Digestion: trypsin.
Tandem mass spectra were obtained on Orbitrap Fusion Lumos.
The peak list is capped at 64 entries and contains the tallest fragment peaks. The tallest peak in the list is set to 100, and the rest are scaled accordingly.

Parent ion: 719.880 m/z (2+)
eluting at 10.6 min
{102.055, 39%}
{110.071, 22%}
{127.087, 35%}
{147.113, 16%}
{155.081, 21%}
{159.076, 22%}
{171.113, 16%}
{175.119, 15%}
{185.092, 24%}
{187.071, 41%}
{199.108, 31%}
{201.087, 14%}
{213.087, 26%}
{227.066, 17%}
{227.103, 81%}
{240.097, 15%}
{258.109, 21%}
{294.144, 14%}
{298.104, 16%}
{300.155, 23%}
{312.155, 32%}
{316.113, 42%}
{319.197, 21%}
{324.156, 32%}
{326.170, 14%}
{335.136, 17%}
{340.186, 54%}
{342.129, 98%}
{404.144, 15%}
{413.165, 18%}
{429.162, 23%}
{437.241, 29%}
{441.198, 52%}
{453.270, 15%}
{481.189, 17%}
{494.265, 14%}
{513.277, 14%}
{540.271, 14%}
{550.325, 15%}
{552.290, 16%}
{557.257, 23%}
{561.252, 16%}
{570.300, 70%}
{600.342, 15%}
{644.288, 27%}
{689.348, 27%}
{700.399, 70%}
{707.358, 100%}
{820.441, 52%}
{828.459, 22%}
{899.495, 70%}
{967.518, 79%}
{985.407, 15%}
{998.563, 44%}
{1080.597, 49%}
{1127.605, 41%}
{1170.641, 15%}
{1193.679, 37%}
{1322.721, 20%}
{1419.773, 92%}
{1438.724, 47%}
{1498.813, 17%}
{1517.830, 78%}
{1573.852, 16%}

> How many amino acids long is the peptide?
Number of residues: 13.

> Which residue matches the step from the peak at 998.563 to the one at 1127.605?
Peak-to-peak difference 129.042; matches glutamate (E), residue mass 129.043.

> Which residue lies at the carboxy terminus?
Arginine, symbol R.

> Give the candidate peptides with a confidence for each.
DPVEVAQPSEVLR
Match probability: 99%

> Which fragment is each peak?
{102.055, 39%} imm. E
{110.071, 22%} ?
{127.087, 35%} ?
{147.113, 16%} ?
{155.081, 21%} ?
{159.076, 22%} ?
{171.113, 16%} ?
{175.119, 15%} y1
{185.092, 24%} a2
{187.071, 41%} ?
{199.108, 31%} ?
{201.087, 14%} ?
{213.087, 26%} b2
{227.066, 17%} ?
{227.103, 81%} ?
{240.097, 15%} ?
{258.109, 21%} ?
{294.144, 14%} b3-H2O
{298.104, 16%} ?
{300.155, 23%} internal EVA
{312.155, 32%} b3
{316.113, 42%} ?
{319.197, 21%} ?
{324.156, 32%} ?
{326.170, 14%} internal PVE
{335.136, 17%} ?
{340.186, 54%} ?
{342.129, 98%} ?
{404.144, 15%} ?
{413.165, 18%} ?
{429.162, 23%} ?
{437.241, 29%} ?
{441.198, 52%} b4
{453.270, 15%} ?
{481.189, 17%} ?
{494.265, 14%} ?
{513.277, 14%} ?
{540.271, 14%} b5
{550.325, 15%} ?
{552.290, 16%} ?
{557.257, 23%} ?
{561.252, 16%} ?
{570.300, 70%} ?
{600.342, 15%} ?
{644.288, 27%} ?
{689.348, 27%} ?
{700.399, 70%} y6
{707.358, 100%} ?
{820.441, 52%} ?
{828.459, 22%} y7
{899.495, 70%} y8
{967.518, 79%} ?
{985.407, 15%} ?
{998.563, 44%} y9
{1080.597, 49%} ?
{1127.605, 41%} y10
{1170.641, 15%} ?
{1193.679, 37%} ?
{1322.721, 20%} ?
{1419.773, 92%} ?
{1438.724, 47%} ?
{1498.813, 17%} ?
{1517.830, 78%} ?
{1573.852, 16%} ?

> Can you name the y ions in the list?
y1, y6, y7, y8, y9 and y10.

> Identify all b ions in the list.
b2, b3, b4 and b5.

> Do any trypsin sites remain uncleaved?
None.

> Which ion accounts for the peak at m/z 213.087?
Assignment for m/z 213.087: b2, i.e. the first 2 residues (DP), charge 1+.